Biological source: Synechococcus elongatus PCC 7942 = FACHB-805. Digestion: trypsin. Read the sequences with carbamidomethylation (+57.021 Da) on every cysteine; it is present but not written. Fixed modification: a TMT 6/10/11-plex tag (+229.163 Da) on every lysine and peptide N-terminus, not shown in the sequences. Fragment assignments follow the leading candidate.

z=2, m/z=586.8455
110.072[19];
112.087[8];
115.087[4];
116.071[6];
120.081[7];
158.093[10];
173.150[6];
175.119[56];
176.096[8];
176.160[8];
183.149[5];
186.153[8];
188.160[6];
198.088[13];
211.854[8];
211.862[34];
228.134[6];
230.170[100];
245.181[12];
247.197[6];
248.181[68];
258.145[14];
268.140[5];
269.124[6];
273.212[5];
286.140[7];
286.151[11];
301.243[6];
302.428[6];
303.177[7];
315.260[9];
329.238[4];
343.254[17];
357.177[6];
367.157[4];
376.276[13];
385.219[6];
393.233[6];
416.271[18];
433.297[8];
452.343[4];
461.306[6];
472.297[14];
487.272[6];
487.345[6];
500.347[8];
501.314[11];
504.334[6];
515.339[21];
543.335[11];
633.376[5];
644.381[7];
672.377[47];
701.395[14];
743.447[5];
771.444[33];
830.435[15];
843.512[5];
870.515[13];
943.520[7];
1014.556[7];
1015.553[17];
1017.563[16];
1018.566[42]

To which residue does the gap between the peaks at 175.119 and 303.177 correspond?
Difference 128.058, in line with glutamine (Q) (residue mass 128.059).

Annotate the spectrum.
175.119  y1+
303.177  y2+
501.314  y4+
701.395  y6+
830.435  y7+
343.254  b1+
472.297  b2+
543.335  b3+
672.377  b4+
771.444  b5+
870.515  b6+
158.093  y1-NH3+
286.151  y2-NH3+
385.219  y3-NH3+
315.260  a1+
515.339  a3+
644.381  a4+
743.447  a5+
112.087  R-NH3 immonium
230.170  intact tag

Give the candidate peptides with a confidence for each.
LEAEVVQR
ID confidence: very strong, 99%
Lower-ranked matches: none found

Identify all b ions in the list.
b1, b2, b3, b4, b5 and b6.